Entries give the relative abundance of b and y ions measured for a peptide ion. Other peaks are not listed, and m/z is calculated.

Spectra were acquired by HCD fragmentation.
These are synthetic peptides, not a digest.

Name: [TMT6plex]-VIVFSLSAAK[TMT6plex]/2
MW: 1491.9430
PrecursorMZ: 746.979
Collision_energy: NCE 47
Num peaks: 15
329.239 100 b1
376.276 21 y1
442.323 67 b2
447.313 16 y2
518.350 10 y3
541.391 32 b3
605.382 13 y4
688.460 13 b4
718.466 4 y5
775.492 10 b5
805.498 5 y6
888.576 2 b6
952.567 4 y7
975.608 2 b7
1051.635 2 y8

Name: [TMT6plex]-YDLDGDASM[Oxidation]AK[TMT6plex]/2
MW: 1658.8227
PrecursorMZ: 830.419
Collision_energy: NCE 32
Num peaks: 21
376.276 28 y1
393.234 25 b1
447.313 22 y2
508.260 81 b2
594.348 4 y3
621.345 17 b3
634.306 2 y10²⁺
681.380 6 y4
736.371 100 b4
752.417 25 y5
793.393 6 b5
867.444 3 y6
908.420 80 b6
924.466 27 y7
979.457 13 b7
1039.493 12 y8
1066.489 12 b8
1152.577 14 y9
1213.524 3 b9
1267.604 9 y10
1284.562 5 b10

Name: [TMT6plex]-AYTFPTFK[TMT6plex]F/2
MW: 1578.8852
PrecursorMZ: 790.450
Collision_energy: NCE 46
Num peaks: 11
301.207 100 b1
464.271 75 b2
523.344 30 y2
565.318 74 b3
670.413 17 y3
712.387 22 b4
771.460 6 y4
809.440 3 b5
868.513 26 y5
910.487 3 b6
1015.581 3 y6

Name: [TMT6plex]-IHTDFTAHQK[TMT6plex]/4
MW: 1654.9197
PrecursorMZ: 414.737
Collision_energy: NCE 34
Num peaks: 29
240.660 77 b2²⁺
252.671 4 y2²⁺
291.184 24 b3²⁺
321.200 74 y3²⁺
343.254 95 b1
348.698 84 b4²⁺
356.719 16 y4²⁺
376.276 100 y1
384.871 7 b8³⁺
407.243 13 y5²⁺
422.232 16 b5²⁺
427.558 5 b9³⁺
438.565 1 y9³⁺
472.756 9 b6²⁺
480.313 29 b2
480.777 14 y6²⁺
504.334 72 y2
508.274 5 b7²⁺
538.290 11 y7²⁺
576.804 1 b8²⁺
581.361 2 b3
588.814 7 y8²⁺
641.393 13 y3
696.388 10 b4
712.430 6 y4
813.478 2 y5
843.456 3 b5
944.504 3 b6
1015.541 2 b7

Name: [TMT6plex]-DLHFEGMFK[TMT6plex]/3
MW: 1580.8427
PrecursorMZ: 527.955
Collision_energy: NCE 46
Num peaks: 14
298.174 19 b3²⁺
345.197 100 b1
371.708 2 b4²⁺
376.276 29 y1
436.229 3 b5²⁺
458.281 92 b2
464.740 2 b6²⁺
523.344 18 y2
595.340 32 b3
654.385 2 y3
711.406 11 y4
742.409 1 b4
840.449 4 y5
987.517 2 y6

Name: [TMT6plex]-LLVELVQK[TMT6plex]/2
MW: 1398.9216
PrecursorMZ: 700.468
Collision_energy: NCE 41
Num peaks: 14
343.254 100 b1
376.276 45 y1
456.338 89 b2
504.334 51 y2
555.407 45 b3
603.403 33 y3
684.449 94 b4
716.487 24 y4
797.533 48 b5
845.529 25 y5
896.602 21 b6
944.598 17 y6
1024.660 4 b7
1057.682 14 y7

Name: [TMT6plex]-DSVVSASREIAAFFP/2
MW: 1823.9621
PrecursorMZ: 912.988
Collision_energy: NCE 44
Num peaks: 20
116.071 93 y1
263.139 30 y2
345.197 92 b1
432.229 100 b2
516.288 21 b8²⁺
531.298 91 b3
580.809 25 b9²⁺
630.366 95 b4
637.351 24 b10²⁺
672.870 46 b11²⁺
708.388 39 b12²⁺
717.398 55 b5
781.922 12 b13²⁺
788.435 53 b6
855.457 6 b14²⁺
875.467 24 b7
1037.542 7 y9
1195.611 11 y11
1294.679 10 y12
1480.779 21 y14

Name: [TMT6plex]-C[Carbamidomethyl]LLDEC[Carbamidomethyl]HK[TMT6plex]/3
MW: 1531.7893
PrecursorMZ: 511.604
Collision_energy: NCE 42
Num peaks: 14
257.171 41 y2²⁺
337.186 9 y3²⁺
376.276 100 y1
390.201 58 b1
503.285 48 b2
513.335 43 y2
515.763 2 y6²⁺
616.369 19 b3
673.365 8 y3
731.396 64 b4
802.408 2 y4
860.439 15 b5
917.435 3 y5
1020.469 4 b6

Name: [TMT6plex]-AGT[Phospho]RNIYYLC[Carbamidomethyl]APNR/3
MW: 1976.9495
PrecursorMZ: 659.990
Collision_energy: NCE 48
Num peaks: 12
175.119 100 y1
229.130 30 y4²⁺
289.162 5 y2
301.207 31 b1
358.229 26 b2
386.215 37 y3
457.252 31 y4
617.282 29 y5
730.366 24 y6
893.430 25 y7
1056.493 21 y8
1169.577 4 y9

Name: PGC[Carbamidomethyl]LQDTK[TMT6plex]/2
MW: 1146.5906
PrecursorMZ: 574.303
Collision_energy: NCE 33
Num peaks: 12
155.081 11 b2
315.112 100 b3
376.276 59 y1
428.196 22 b4
477.323 72 y2
556.255 19 b5
592.350 94 y3
671.282 15 b6
720.409 100 y4
833.493 45 y5
993.524 20 y6
1050.545 16 y7